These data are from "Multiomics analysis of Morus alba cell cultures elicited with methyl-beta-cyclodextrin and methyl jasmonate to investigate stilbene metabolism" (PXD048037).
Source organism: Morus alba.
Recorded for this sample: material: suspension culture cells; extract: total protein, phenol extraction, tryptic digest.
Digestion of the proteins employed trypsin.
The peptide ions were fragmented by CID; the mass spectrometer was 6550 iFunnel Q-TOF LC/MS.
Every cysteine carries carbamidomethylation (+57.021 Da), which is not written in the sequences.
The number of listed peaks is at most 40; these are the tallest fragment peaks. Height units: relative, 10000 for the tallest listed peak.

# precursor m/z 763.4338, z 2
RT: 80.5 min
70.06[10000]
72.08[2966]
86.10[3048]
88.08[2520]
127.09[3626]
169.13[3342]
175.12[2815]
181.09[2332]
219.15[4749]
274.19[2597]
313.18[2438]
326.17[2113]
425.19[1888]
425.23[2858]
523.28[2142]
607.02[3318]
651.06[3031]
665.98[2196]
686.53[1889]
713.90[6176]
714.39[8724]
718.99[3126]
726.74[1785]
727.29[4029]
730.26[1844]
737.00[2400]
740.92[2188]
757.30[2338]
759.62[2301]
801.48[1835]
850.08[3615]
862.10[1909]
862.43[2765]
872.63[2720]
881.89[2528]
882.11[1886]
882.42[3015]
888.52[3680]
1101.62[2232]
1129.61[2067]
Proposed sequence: VPT[Formyl]VNVSVVDLTVR
ID confidence: medium
Alternatives: [Formyl]-VPTVNVSVVDLTVR - very low
Peak assignments for the leading candidate: 175.12 = y1, 274.19 = y2, 801.48 = y7, 888.52 = y8, 1101.62 = y10, 713.90 = y13++, 326.17 = b3, 425.23 = b4, 169.13 = a2, 313.18 = internal VNV, 70.06 = immonium P, 72.08 = immonium V, 86.10 = immonium L/I